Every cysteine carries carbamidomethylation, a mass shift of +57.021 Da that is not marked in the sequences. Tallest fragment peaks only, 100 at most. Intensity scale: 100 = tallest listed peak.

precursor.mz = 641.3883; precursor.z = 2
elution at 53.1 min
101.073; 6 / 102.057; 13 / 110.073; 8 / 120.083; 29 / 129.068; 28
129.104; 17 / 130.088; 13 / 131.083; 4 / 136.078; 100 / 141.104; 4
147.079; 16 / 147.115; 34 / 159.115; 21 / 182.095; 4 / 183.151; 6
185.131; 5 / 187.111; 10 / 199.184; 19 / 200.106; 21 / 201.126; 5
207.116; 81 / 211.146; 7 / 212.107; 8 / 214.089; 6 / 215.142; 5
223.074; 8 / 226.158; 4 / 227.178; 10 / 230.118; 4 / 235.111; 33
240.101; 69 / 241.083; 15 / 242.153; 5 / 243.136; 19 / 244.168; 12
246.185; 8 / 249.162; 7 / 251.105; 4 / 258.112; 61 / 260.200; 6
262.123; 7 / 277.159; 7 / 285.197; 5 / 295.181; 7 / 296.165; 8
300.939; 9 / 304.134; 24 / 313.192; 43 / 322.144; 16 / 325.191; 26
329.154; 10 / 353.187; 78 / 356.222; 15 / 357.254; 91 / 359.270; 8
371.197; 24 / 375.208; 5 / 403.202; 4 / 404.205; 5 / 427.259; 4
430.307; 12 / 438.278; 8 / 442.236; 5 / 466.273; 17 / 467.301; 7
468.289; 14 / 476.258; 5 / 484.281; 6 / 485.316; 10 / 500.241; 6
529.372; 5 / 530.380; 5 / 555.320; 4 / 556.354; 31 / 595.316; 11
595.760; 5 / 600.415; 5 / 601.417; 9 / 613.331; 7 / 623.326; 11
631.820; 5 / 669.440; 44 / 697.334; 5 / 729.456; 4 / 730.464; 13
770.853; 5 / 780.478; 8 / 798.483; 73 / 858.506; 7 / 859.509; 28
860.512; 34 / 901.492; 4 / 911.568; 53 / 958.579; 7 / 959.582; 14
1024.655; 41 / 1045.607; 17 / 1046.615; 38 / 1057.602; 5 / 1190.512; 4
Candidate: EQLLELAQPLK (90%)
Modifications: none
Elemental formula: C58H100N14O18
Theoretical neutral mass: 1280.7340 Da
Error: +21.9 ppm
Share of listed intensity explained: 53%
Protein match: Glucose-1-phosphate thymidylyltransferase (rfbA, A0A2R7ZXY9)
Fragment ions: 357.254 y3, 353.187 b3-18, 798.483 y7, 240.101 b2-18, 258.112 b2, 911.568 y8, 669.440 y6, 313.192 int(LAQ), 1024.655 y9, 147.115 y1, 556.354 y5, 371.197 b3, 200.106 int(AQ), 243.136 int(LE), 199.184 int(LL-28), 129.104 y1-18, 466.273 b4-18, 241.083 b2-17, 356.222 int(LLE), 468.289 y4-17, 130.088 y1-17, 102.057 a1, 595.316 b5-18, 227.178 int(LL), 485.316 y4, 780.478 y7-18, 613.331 b5, 211.146 int(PL), 467.301 y4-18, 183.151 int(PL-28), 260.200 y2, 101.073 Imm-Q, 484.281 b4, 442.236 int(ELAQ), 185.131 int(LA), 215.142 int(LE-28), 242.153 int(QL), 427.259 int(LELA), 230.118 a2
Likely interfering peptide: AYSVEEAVALVK (2+), giving 235.111 b2, 246.185 y2, 322.144 b3, 359.270 y3, 430.307 y4, 600.415 y6, 729.456 y7, 858.506 y8

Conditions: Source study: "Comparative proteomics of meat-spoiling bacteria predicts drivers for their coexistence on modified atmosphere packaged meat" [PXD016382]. The proteins were cleaved with trypsin. Acquisition: HCD on Q Exactive HF-X.